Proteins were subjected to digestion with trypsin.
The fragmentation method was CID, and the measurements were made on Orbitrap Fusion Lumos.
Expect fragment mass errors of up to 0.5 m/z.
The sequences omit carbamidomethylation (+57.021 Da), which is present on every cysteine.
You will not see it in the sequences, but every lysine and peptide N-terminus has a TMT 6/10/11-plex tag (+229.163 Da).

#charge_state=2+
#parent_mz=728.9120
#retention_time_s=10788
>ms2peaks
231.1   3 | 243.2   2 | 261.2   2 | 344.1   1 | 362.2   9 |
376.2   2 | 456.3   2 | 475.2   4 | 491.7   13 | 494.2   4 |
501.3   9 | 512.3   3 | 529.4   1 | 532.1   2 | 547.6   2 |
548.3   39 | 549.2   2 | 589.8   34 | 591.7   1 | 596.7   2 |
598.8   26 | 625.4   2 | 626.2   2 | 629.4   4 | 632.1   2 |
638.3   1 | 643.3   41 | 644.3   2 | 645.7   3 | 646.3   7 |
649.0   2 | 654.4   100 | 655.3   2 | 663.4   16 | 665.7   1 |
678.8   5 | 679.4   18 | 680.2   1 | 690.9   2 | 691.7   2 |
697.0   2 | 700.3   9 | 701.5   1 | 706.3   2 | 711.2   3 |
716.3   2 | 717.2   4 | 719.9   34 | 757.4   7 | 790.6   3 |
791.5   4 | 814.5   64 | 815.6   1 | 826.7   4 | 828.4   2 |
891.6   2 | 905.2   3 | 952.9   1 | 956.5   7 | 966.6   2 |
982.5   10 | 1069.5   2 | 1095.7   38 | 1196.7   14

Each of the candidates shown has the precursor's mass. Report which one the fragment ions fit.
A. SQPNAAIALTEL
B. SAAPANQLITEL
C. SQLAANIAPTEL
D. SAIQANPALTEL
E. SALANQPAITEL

Best fit: D
Count of matched b and y ions: 6 for A, 8 for B, 10 for C, 15 for D and 11 for E.

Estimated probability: 0.99
Interpreted peaks:
814.5 b6
643.3 y6
1095.7 b9
719.9 precursor-H2O 2+
1196.7 b10
982.5 b8
362.2 y3
501.3 b3
700.3 b5
956.5 y9
757.4 y7
629.4 b4
475.2 y4
828.4 y8
1069.5 y10
243.2 y2-H2O
644.3 y6 iso1
261.2 y2
815.6 b6 iso1